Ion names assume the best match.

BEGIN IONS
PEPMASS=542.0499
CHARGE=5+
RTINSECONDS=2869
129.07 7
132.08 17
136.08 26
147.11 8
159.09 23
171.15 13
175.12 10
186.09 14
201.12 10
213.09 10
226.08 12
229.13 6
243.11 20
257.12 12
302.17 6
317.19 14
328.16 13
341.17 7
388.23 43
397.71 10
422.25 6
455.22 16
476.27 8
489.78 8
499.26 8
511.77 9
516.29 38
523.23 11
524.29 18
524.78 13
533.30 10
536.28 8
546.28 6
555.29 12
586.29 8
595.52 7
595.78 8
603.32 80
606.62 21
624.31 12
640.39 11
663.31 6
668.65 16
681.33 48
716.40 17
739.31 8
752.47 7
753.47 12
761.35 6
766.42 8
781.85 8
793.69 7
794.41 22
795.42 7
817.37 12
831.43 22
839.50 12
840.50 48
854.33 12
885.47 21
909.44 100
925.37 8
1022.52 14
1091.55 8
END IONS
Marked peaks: 129.07: b2, 136.08: imm Y, 159.09: imm W, 175.12: y1, 186.09: b3, 257.12: b4, 328.16: b5, 523.23: y4, 606.62: y16(3+), 668.65: y17(3+), 739.31: y6, 761.35: y19(3+), 781.85: y13(2+), 793.69: y20(3+), 817.37: y14(2+), 854.33: y7, 909.44: y16(2+), 925.37: y8
First choice: AGGAAPDYWALAHKEDKADTDTSC(+57.02)R (very strong)
Backbone bonds with an ion: 14 of 24 | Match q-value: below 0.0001 | Species: Homo sapiens

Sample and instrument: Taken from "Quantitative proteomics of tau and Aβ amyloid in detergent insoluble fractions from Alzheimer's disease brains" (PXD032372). Sample from Homo sapiens. Proteins were proteolysed with trypsin. Spectra were recorded on Orbitrap Eclipse using HCD fragmentation.